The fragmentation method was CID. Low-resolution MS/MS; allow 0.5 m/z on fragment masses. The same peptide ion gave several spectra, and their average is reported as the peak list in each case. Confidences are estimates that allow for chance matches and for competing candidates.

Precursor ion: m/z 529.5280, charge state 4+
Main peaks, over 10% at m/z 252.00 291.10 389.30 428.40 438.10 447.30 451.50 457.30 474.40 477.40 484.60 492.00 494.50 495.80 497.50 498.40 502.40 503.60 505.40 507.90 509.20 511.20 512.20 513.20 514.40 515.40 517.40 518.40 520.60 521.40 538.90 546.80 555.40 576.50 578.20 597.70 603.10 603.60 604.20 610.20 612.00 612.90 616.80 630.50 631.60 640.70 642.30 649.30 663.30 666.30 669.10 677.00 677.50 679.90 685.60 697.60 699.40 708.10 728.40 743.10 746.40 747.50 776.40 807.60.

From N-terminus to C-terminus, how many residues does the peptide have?
17 residues.

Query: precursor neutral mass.
It is 2114.083 Da, since (m/z − 1.00728) × 4 gives that value.

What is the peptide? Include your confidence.
HLNKPYEINLM(ox)DELTLR (prob. 99%)

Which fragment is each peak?
b11^3	457.30
b10^2	612.00
y4	502.40
b11^2	685.60
b13^2	807.60
y3	389.30
b12^2	743.10
y6	746.40
b12^3	495.80
b9^2	555.40
y5	631.60
b8^2	498.40
y6 iso1	747.50

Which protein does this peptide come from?
Putative ATP-dependent RNA helicase ste13 (ste13, Q09181), residues 238 to 254.

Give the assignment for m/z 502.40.
m/z 502.40 is y4: the last 4 residues (LTLR), charge 1+.